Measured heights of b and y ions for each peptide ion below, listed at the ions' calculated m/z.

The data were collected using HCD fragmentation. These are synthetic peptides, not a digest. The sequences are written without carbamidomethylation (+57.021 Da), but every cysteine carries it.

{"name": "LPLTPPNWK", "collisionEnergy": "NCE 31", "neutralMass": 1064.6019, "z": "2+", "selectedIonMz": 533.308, "m_z": [147.113, 211.144, 321.174, 324.228, 333.192, 371.698, 425.276, 447.235, 476.766, 544.288, 641.341, 733.424, 742.388, 855.472, 952.525], "height": [30, 450, 60, 60, 30, 20, 100, 10, 700, 100, 1000, 10, 610, 320, 130], "assignment": ["y1", "b2", "y5 2+", "b3", "y2", "y6 2+", "b4", "y3", "y8 2+", "y4", "y5", "b7", "y6", "y7", "y8"]}

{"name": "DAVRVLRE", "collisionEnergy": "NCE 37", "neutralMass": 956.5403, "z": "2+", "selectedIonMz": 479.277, "m_z": [148.060, 187.071, 221.624, 286.140, 304.162, 336.711, 386.245, 405.751, 417.246, 421.764, 442.241, 516.314, 541.309, 654.393, 672.415], "height": [100, 400, 20, 60, 90, 50, 50, 150, 200, 1000, 250, 440, 200, 210, 90], "assignment": ["y1", "b2", "b4 2+", "b3", "y2", "y5 2+", "y6 2+", "b7 2+", "y3", "y7 2+", "b4", "y4", "b5", "b6", "y5"]}

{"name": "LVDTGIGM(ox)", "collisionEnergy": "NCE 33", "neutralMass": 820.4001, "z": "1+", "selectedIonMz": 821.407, "m_z": [166.053, 213.160, 223.075, 328.187, 336.159, 393.180, 429.234, 486.256, 494.228, 599.340, 609.255, 656.361], "height": [230, 160, 1000, 200, 210, 210, 70, 530, 180, 120, 80, 50], "assignment": ["y1", "b2", "y2", "b3", "y3", "y4", "b4", "b5", "y5", "b6", "y6", "b7"]}

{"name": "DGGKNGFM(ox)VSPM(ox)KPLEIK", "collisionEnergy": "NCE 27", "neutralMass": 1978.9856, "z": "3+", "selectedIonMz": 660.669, "m_z": [147.113, 173.056, 260.197, 412.174, 472.215, 486.283, 505.224, 529.237, 529.799, 599.376, 652.851, 676.305, 726.385, 727.471, 754.896, 823.340, 860.905, 875.965, 922.409, 932.987, 971.559, 1009.441, 1058.591, 1157.660], "height": [240, 80, 420, 110, 230, 390, 70, 50, 240, 210, 110, 100, 130, 80, 1000, 150, 170, 80, 90, 60, 600, 70, 170, 50], "assignment": ["y1", "b2", "y2", "b8 2+", "b5", "y8 2+", "b10 2+", "b6", "y9 2+", "y5", "y11 2+", "b7", "y12 2+", "y6", "y13 2+", "b8", "b16 2+", "y15 2+", "b9", "y17 2+", "y8", "b10", "y9", "y10"]}

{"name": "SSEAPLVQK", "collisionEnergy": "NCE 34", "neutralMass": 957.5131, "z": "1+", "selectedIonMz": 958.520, "m_z": [147.113, 175.071, 275.171, 304.114, 374.240, 375.151, 472.204, 487.324, 584.377, 585.288, 655.414, 684.356, 784.456, 812.415], "height": [50, 60, 240, 170, 350, 240, 250, 40, 1000, 340, 180, 250, 30, 40], "assignment": ["y1", "b2", "y2", "b3", "y3", "b4", "b5", "y4", "y5", "b6", "y6", "b7", "y7", "b8"]}

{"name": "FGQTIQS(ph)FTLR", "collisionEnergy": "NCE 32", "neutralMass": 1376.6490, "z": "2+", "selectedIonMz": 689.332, "m_z": [175.119, 205.097, 288.203, 333.156, 389.251, 416.192, 434.203, 536.319, 547.287, 703.317, 831.376, 944.460, 1045.508], "height": [1000, 400, 350, 900, 550, 790, 540, 610, 160, 390, 240, 550, 690], "assignment": ["y1", "b2", "y2", "b3", "y3", "y6 2+", "b4", "y4", "b5", "y5", "y6", "y7", "y8"]}

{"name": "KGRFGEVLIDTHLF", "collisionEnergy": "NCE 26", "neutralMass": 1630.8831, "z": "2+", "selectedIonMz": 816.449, "m_z": [416.229, 517.277, 677.367, 733.909, 1000.594, 1115.621], "height": [59, 235, 647, 1000, 59, 235], "assignment": ["y3", "y4", "b12 2+", "b13 2+", "b9", "b10"]}

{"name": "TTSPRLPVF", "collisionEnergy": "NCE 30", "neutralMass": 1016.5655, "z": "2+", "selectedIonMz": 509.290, "m_z": [166.086, 203.103, 328.690, 362.207, 364.726, 377.216, 408.242, 543.289, 631.393, 656.373, 728.445, 815.477, 852.494, 916.525], "height": [420, 270, 60, 50, 20, 60, 20, 30, 20, 160, 460, 1000, 350, 70], "assignment": ["y1", "b2", "b6 2+", "y3", "y6 2+", "b7 2+", "y7 2+", "b5", "y5", "b6", "y6", "y7", "b8", "y8"]}

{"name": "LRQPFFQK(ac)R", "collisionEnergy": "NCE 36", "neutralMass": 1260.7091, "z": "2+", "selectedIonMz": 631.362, "m_z": [175.119, 270.192, 345.224, 395.224, 398.251, 432.740, 473.283, 574.820, 620.352, 642.372, 767.420, 789.441, 864.473, 917.499, 992.531, 1087.605], "height": [390, 330, 80, 40, 200, 30, 120, 90, 160, 160, 180, 210, 1000, 290, 490, 80], "assignment": ["y1", "b2", "y2", "b6 2+", "b3", "y6 2+", "y3", "y8 2+", "y4", "b5", "y5", "b6", "y6", "b7", "y7", "b8"]}

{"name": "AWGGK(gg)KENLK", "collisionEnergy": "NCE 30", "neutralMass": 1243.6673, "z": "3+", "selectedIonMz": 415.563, "m_z": [147.113, 258.124, 260.197, 374.240, 437.261, 465.772, 494.283, 503.282, 587.322, 631.377, 873.515, 930.537, 987.558], "height": [250, 120, 40, 40, 160, 400, 1000, 80, 190, 100, 30, 20, 30], "assignment": ["y1", "b2", "y2", "y3", "y6 2+", "y7 2+", "y8 2+", "y4", "y9 2+", "y5", "y6", "y7", "y8"]}

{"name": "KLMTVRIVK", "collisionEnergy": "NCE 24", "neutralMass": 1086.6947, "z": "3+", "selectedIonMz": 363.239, "m_z": [147.113, 246.181, 365.226, 421.768, 423.765, 471.302, 480.307, 515.366, 614.435, 715.482, 846.523], "height": [159, 32, 48, 63, 556, 190, 1000, 32, 48, 302, 95], "assignment": ["y1", "y2", "b6 2+", "b7 2+", "y7 2+", "b8 2+", "y8 2+", "y4", "y5", "y6", "y7"]}

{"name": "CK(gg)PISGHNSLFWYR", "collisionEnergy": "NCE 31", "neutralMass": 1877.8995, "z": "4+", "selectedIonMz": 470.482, "m_z": [175.119, 202.092, 262.634, 307.160, 336.169, 338.182, 403.176, 447.716, 493.248, 500.229, 504.738, 524.262, 548.254, 561.778, 590.288, 604.796, 633.804, 671.330, 690.346, 738.873, 784.414, 871.446, 985.489, 1266.601], "height": [210, 20, 20, 20, 60, 480, 180, 70, 20, 20, 200, 1000, 450, 110, 30, 150, 160, 500, 50, 130, 30, 60, 90, 20], "assignment": ["y1", "b2 2+", "y3 2+", "b4 2+", "y4 2+", "y2", "b2", "b7 2+", "y7 2+", "b3", "b8 2+", "y3", "b9 2+", "y8 2+", "y9 2+", "b10 2+", "y10 2+", "y4", "y11 2+", "y12 2+", "y5", "y6", "y7", "y10"]}